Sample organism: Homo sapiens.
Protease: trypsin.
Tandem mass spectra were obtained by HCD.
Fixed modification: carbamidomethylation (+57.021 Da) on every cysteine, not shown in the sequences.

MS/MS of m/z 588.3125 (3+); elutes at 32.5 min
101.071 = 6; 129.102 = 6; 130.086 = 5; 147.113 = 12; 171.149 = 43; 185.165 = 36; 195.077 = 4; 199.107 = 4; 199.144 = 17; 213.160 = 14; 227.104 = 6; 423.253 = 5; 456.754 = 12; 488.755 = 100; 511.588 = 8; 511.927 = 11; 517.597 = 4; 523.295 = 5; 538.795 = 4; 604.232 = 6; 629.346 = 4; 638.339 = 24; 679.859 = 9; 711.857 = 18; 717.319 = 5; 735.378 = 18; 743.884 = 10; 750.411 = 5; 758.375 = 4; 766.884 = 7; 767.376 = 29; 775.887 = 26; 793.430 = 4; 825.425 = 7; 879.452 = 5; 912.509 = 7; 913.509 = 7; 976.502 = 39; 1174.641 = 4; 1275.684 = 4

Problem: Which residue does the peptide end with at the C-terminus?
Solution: K = lysine.

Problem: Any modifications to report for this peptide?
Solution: Yes, report oxidation on M4.

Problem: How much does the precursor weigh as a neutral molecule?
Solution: 1761.916 Da, where the mass equals 3 times (m/z − 1.00728).

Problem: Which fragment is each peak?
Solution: {"147.11": "y1 +K", "423.25": "y7++", "523.30": "y9++ +AE", "1275.68": "y11 +TE", "638.34": "y11++", "711.86": "y12++ +M(+15.99)", "775.89": "y13++ +Q", "517.60": "y13+++", "825.43": "y14++ +V", "213.16": "b2 +IV", "129.10": "y1-H2O", "130.09": "y1-NH3", "679.86": "y12-CH4SO++", "743.88": "y13-CH4SO++", "766.88": "y13-H2O++", "767.38": "y13-NH3++", "185.17": "a2", "101.07": "imm Q"}

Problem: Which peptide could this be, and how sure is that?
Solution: IVQM(+15.99)TEAEVRGLCIK
Match confidence: 0.99
Lower-ranked matches: none